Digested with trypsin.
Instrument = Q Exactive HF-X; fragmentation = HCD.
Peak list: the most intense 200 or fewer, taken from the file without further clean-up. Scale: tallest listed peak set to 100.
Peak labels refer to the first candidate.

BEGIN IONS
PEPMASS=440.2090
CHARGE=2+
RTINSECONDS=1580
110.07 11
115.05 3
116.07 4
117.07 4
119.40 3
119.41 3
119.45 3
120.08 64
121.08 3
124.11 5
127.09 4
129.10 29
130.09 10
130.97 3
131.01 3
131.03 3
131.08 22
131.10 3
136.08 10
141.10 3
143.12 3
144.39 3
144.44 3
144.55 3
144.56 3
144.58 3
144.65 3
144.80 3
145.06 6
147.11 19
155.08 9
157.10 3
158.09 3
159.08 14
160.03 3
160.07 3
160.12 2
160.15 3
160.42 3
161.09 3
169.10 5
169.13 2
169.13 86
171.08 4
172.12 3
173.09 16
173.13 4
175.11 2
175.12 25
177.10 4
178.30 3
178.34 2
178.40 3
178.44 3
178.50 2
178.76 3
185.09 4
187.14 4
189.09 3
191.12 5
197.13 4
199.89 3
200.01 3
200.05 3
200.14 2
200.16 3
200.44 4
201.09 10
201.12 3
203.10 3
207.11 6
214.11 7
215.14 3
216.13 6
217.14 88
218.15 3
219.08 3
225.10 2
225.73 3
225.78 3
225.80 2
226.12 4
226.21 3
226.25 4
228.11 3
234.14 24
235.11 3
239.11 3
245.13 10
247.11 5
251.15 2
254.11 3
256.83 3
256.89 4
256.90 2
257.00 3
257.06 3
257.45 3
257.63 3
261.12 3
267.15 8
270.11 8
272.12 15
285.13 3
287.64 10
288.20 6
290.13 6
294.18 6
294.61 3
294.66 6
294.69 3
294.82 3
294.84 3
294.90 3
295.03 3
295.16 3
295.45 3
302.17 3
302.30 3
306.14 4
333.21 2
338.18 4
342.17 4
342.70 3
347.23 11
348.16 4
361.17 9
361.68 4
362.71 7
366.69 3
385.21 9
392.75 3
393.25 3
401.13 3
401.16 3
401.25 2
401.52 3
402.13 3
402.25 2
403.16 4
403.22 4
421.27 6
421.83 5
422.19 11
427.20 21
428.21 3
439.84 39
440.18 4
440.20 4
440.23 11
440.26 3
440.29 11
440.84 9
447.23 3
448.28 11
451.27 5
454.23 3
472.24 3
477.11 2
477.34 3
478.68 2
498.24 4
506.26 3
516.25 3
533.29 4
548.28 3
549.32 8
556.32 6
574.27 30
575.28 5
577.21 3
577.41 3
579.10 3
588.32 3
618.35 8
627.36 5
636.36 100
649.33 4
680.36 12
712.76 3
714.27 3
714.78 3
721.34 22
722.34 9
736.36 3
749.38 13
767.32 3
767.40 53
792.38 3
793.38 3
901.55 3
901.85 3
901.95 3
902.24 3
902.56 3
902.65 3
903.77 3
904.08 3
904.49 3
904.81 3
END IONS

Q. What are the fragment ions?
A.
ion	m/z
immonium F	120.08
y4	574.27
y1	175.12
a2	131.08
y5	721.34
y3	427.20
b2	159.08
immonium H	110.07
y4(2+)	287.64
y5(2+)	361.17
y5 isotope	722.34
y4 isotope	575.28
y5(2+) isotope	361.68
b3	306.14
y3 isotope	428.21
immonium F isotope	121.08
y1-NH3	158.09
y6	792.38

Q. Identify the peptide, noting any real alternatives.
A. SAFFHDR - high
Likely co-fragmented peptide: IMSTTLSK [z=2] - y1 147.11, y2 234.14, b2 245.13, y3 347.23, y4 448.28, y5 549.32, y6 636.36, y7 767.40